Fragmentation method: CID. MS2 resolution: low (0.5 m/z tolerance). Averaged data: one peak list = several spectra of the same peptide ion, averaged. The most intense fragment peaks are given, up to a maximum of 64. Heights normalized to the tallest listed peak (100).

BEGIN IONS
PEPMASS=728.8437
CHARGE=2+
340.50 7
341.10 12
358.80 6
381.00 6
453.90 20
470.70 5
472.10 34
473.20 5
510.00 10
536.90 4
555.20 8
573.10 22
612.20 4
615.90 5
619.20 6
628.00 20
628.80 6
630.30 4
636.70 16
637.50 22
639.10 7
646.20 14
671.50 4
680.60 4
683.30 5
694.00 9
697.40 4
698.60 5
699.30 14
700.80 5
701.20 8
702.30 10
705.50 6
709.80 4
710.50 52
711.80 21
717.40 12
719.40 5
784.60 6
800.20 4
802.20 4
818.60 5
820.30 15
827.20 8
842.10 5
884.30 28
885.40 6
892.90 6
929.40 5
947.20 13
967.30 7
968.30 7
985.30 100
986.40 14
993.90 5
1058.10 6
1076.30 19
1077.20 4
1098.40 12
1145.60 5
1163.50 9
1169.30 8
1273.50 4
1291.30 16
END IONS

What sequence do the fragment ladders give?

Since the precursor at m/z 728.8437 has charge 2+, its neutral mass is 1455.673 Da.

y ions read from the C-terminal end; the starting point is water plus a proton (19.018):
y? 381.00: +361.98 = a stretch of undetermined residues
y? 510.00: +129.00 = E
y? 639.10: +129.10 = E
y? 827.20: +188.10 = a mass that would fit G + M, or S + T
y? 884.30: +57.10 = G
y? 985.30: +101.00 = T
y? 1098.40: +113.10 = L/I
y? 1169.30: +70.90 = A
Step from the final y ion to the whole peptide (MH+): 287.38 = a mass that would fit M + R, or T + W

b ladder, read from the N-terminal end, beginning with a proton (1.007):
b? 472.10: +471.09 = a stretch of undetermined residues
b? 573.10: +101.00 = T
b? 630.30: +57.20 = G
b? 717.40: +87.10 = S
b? 947.20: +229.80 = a mass that would fit D + D, or E + T, or M + V
b? 1076.30: +129.10 = E
b? 1163.50: +87.20 = S
b? 1291.30: +127.80 = K/Q
Beyond the last b ion, up to the whole peptide (MH+, less water): 147.37 = F

b 717.40 plus y 639.10 differs from the neutral mass plus two protons by 101.19 = T

What the steps support is [gap 287.38]ALTGSTEES(K/Q)F; they leave the rest open. Any L could be I.

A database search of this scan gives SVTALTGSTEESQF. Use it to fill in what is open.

SVT accounts for the 287.38 gap (calc. 287.148).
Calculated mass 1455.673 Da; observed 1455.673 Da.

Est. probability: 99%
Matched peaks:
b4-H2O	341.10
y3	381.00
b5	472.10
b5 M+1	473.20
y4	510.00
b6-H2O	555.20
b6	573.10
b7-H2O	612.20
b7	630.30
y5	639.10
b8-H2O	699.30
b8	717.40
b9-H2O	800.20
y7	827.20
y8	884.30
y8 M+1	885.40
b10-H2O	929.40
b10	947.20
y9-H2O	967.30
y9	985.30
y9 M+1	986.40
b11	1076.30
b11 M+1	1077.20
y10	1098.40
b12	1163.50
y11	1169.30
b13-H2O	1273.50
b13	1291.30